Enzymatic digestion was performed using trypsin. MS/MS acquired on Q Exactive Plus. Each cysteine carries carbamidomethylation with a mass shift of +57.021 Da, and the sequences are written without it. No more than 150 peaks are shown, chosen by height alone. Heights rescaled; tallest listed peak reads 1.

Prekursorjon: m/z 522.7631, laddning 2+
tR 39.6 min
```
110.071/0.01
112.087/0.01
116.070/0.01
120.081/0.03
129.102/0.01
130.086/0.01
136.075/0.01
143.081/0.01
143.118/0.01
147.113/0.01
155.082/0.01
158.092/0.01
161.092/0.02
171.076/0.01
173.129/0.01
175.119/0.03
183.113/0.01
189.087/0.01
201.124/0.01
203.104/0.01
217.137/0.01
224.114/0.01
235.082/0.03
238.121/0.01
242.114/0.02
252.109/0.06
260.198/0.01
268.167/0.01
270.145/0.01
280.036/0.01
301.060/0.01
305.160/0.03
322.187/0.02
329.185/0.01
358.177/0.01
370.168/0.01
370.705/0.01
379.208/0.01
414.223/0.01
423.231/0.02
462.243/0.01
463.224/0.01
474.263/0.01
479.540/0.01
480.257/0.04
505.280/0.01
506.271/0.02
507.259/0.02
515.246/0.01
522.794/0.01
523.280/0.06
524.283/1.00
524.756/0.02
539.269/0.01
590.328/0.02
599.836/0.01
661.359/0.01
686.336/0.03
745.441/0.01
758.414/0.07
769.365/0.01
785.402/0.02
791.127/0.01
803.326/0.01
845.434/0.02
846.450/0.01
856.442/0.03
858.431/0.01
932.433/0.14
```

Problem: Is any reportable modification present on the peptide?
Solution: None.

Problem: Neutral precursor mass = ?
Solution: 1043.512 Da = 2 × (m/z − 1.00728).

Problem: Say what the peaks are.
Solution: 856.442 [y7], 686.336 [y5], 120.081 [immonium F], 242.114 [b3-H2O], 785.402 [y6], 506.271 [b5], 161.092 [a2], 171.076 [b2-H2O], 189.087 [b2], 129.102 [y1-H2O], 147.113 [y1], 130.086 [y1-NH3], 539.269 [y4]

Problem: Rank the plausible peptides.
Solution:
* STAVFNMFK: 0.99

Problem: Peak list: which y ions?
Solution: y1, y4, y5, y6 and y7.

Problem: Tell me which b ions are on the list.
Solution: b2 and b5.

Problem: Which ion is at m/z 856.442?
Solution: That's y7 at m/z 856.442, in other words the last 7 residues (AVFNMFK), charge 1+.

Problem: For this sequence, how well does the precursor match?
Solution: The theoretical value, m/z 522.7628, yields a relative error of +0.6 ppm.